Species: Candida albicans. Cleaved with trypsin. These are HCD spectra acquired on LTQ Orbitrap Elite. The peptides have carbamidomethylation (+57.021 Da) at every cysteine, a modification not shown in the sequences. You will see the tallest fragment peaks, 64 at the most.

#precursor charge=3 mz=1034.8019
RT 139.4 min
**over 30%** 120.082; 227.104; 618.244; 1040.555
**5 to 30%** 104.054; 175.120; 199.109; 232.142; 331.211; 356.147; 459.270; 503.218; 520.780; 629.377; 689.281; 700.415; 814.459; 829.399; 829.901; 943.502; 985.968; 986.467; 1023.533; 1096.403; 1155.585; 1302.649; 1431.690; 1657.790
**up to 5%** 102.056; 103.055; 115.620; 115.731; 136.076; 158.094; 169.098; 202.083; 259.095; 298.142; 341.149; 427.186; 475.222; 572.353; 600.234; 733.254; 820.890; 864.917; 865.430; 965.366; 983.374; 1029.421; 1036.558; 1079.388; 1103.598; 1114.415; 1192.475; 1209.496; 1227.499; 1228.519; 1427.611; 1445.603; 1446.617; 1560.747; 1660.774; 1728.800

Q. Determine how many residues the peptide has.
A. 30 residues in total.

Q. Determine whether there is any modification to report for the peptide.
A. No, none.

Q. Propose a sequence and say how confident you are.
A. SDNSGGSYGGTMIFAPEEFDPENAGLQVGR (prob. 0.99)

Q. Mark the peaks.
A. 102.056 (imm E) | 104.054 (imm M) | 120.082 (imm F) | 136.076 (imm Y) | 158.094 (y1-17) | 169.098 (AP internal) | 175.120 (y1) | 199.109 (PE-28 internal) | 202.083 (NS internal) | 227.104 (PE internal) | 232.142 (y2) | 259.095 (EE internal) | 298.142 (APE internal) | 331.211 (y3) | 341.149 (PEN internal) | 356.147 (PEE internal) | 427.186 (APEE internal) | 459.270 (y4) | 503.218 (PEEF internal) | 520.780 (y10^2+) | 572.353 (y5) | 618.244 (PEEFD internal) | 629.377 (y6) | 700.415 (y7) | 814.459 (y8) | 820.890 (y15-17^2+) | 829.399 (y15^2+) | 829.901 (y15^2+ iso1) | 864.917 (y16^2+) | 943.502 (y9) | 965.366 (b11-18) | 983.374 (b11) | 1023.533 (y10-17) | 1040.555 (y10) | 1096.403 (b12-18) | 1114.415 (b12) | 1155.585 (y11) | 1209.496 (b13-18) | 1227.499 (b13) | 1302.649 (y12) | 1427.611 (b15-18) | 1431.690 (y13) | 1445.603 (b15) | 1446.617 (b15 iso1) | 1560.747 (y14) | 1657.790 (y15)

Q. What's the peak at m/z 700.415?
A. m/z 700.415 is assigned as y7, that is, the last 7 residues (AGLQVGR), charge 1+.

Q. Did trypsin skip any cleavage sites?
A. There are none.